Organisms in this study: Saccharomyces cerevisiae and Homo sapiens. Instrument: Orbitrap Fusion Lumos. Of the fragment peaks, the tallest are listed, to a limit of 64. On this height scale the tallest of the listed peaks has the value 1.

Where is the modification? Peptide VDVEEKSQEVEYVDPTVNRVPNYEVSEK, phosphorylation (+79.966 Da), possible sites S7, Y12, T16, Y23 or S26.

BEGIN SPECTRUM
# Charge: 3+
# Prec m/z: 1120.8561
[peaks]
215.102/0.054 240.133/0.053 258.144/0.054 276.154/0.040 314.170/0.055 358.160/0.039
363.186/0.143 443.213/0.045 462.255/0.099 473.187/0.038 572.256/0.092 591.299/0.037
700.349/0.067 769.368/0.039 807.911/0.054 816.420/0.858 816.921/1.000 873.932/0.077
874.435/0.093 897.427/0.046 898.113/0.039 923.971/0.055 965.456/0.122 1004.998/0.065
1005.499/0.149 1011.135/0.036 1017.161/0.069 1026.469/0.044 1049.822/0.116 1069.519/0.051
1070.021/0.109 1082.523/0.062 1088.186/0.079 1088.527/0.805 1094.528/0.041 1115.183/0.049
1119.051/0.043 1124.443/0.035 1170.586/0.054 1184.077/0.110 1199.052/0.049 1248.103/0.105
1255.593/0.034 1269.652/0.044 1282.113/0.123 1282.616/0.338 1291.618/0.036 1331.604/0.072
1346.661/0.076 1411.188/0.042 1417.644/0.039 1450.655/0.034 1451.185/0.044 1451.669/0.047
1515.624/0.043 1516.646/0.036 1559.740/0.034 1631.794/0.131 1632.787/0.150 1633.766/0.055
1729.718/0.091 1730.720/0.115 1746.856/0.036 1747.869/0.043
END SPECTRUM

The ion evidence from y17++ at 1004.998, y18++ at 1069.519 and y19++ at 1119.051 matches a modified S7 and not a modification on Y12. Compatible with y14++ at 816.420, y17++ at 1004.998 and y18++ at 1069.519: S7. Not compatible: T16. y14++ at 816.420, y17++ at 1004.998 and y18++ at 1069.519 will fit S7 but will not fit Y23. site: S7 | peptide: VDVEEKS[Phospho]QEVEYVDPTVNRVPNYEVSEK.

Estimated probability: 99%
Annotation: 816.92 -> y14++ M+1 | 816.42 -> y14++ | 1282.62 -> y22-H3PO4++ M+1 | 1005.50 -> y17++ M+1 | 363.19 -> y3+ | 1282.11 -> y22-H3PO4++ | 965.46 -> y8+ | 1730.72 -> b14+ M+1 | 1070.02 -> y18++ M+1 | 462.26 -> y4+ | 874.44 -> y15++ M+1 | 572.26 -> b5+ | 1729.72 -> b14+ | 1088.19 -> precursor-H3PO4+++ | 873.93 -> y15++ | 700.35 -> b6+ | 1005.00 -> y17++ | 314.17 -> b3+ | 215.10 -> b2+ | 258.14 -> y2-H2O+ | 807.91 -> y14-NH3++ | 1069.52 -> y18++ | 1115.18 -> precursor-NH3+++ | 897.43 -> b8-H3PO4+ | 443.21 -> b4+ | 1026.47 -> b9-H3PO4+ | 1119.05 -> y19++ | 1747.87 -> y15+ M+1 | 1515.62 -> b12+ | 276.15 -> y2+ | 1417.64 -> b12-H3PO4+ | 358.16 -> int. VEE | 769.37 -> b7-H3PO4+ | 473.19 -> int. DVEE | 591.30 -> y5+ | 1516.65 -> b12+ M+1 | 1746.86 -> y15+ | 1124.44 -> b9+